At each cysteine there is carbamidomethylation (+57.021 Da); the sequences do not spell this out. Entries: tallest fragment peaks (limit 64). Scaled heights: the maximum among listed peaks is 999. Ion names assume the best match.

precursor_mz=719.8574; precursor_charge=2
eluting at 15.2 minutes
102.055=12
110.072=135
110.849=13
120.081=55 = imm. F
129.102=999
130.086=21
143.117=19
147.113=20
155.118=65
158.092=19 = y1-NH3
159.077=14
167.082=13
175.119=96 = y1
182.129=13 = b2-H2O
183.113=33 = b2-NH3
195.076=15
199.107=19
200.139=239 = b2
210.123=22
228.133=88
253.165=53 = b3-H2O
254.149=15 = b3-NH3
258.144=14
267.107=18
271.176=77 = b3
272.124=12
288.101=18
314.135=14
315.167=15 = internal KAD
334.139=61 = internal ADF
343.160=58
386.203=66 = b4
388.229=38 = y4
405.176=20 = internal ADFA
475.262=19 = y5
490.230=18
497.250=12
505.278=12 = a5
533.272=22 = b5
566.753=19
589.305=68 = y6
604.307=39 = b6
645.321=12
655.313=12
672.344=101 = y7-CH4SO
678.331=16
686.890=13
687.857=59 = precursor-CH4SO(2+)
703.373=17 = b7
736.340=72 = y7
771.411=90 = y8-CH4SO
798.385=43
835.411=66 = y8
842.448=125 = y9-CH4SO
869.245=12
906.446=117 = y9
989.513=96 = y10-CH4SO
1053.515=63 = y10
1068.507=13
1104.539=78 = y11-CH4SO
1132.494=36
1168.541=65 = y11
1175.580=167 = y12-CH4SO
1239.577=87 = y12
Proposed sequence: AKADFAVM[Oxidation]NSGGVR, almost certain, 99%
Modified residues: oxidation on M8
Formula: C60H99N19O20S
Calculated mass: 1437.7034 Da
Precursor error: -2.2 ppm
Bonds covered: 10 of 13
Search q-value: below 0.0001
Measured neutral mass: 1437.700 Da

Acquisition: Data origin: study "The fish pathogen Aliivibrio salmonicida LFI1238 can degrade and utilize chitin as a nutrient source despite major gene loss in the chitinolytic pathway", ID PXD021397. Sample: Aliivibrio salmonicida LFI1238. Recorded for this sample: strain: LFI1238; medium: minimal medium with 1% beta-chitin as sole carbon source; time: mid-exponential phase. Enzymatic digestion was performed using trypsin. Instrument = Q Exactive; fragmentation = HCD.